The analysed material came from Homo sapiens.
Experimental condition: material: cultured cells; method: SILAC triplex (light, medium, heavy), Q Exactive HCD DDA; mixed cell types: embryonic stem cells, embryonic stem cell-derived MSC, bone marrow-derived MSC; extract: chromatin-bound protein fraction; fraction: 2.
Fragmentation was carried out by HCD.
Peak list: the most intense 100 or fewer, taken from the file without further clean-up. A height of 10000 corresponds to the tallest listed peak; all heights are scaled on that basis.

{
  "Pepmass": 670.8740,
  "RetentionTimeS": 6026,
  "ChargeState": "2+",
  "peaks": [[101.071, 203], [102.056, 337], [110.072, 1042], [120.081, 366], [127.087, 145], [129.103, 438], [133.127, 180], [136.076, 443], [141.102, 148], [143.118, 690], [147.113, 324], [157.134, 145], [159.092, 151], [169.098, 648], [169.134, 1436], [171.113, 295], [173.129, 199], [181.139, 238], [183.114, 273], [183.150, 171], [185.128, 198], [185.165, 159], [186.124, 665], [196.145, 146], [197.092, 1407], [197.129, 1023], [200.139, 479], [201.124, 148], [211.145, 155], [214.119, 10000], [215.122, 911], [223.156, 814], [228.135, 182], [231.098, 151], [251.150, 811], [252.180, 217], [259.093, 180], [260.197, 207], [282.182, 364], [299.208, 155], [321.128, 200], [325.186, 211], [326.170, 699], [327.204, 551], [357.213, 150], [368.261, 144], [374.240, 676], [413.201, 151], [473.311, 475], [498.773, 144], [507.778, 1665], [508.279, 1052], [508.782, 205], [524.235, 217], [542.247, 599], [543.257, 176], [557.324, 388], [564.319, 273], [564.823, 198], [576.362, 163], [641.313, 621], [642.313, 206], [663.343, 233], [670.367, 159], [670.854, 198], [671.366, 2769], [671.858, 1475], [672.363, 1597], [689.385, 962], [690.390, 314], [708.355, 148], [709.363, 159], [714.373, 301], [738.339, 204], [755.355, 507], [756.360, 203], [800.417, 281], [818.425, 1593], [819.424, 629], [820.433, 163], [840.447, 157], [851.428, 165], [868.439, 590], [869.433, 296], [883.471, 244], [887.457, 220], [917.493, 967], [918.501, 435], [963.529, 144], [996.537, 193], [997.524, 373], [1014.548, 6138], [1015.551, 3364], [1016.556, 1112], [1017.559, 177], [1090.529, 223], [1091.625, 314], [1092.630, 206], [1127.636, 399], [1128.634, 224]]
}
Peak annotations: 147.113 = y1+ +K, 260.197 = y2+ +L, 374.240 = y3+ +N, 473.311 = y4+ +V, 689.385 = y6+ +SE, 818.425 = y7+ +E, 917.493 = y8+ +V, 1014.548 = y9+ +P, 507.778 = y9++, 1127.636 = y10+ +I, 564.319 = y10++, 214.119 = b2+ +VN, 327.204 = b3+ +I, 868.439 = b8+, 129.103 = y1-H2O+, 357.213 = y3-NH3+, 800.417 = y7-H2O+, 996.537 = y9-H2O+, 997.524 = y9-NH3+, 498.773 = y9-H2O++, 197.092 = b2-NH3+, 186.124 = a2+, 299.208 = a3+, 840.447 = a8+, 169.134 = int(PV-CO), 183.150 = int(IP-CO), 197.129 = int(PV), 200.139 = int(NI-CO), 211.145 = int(IP), 228.135 = int(NI), 325.186 = int(NIP), 326.170 = int(PVE), 413.201 = int(PVES), 542.247 = int(PVESE), 641.313 = int(PVESEV), 102.056 = immonium E, 215.122 = b2+ isotope, 508.279 = y9++ isotope, 508.782 = y9++ 2nd isotope, 564.823 = y10++ isotope, 642.313 = int(PVESEV) isotope, 690.390 = y6+ isotope, 819.424 = y7+ isotope, 820.433 = y7+ 2nd isotope, 918.501 = y8+ isotope, 1015.551 = y9+ isotope, 1016.556 = y9+ 2nd isotope, 1017.559 = y9+ 3rd isotope, 1128.634 = y10+ isotope
First choice: VNIPVESEVNLK
Match confidence: confident
Formula: C59H101N15O20 | Mass error: -1.0 ppm | Intensity explained: 69% | Cleavages seen: 9 of 11 | Taxon: Homo sapiens | Measured neutral mass: 1339.733 Da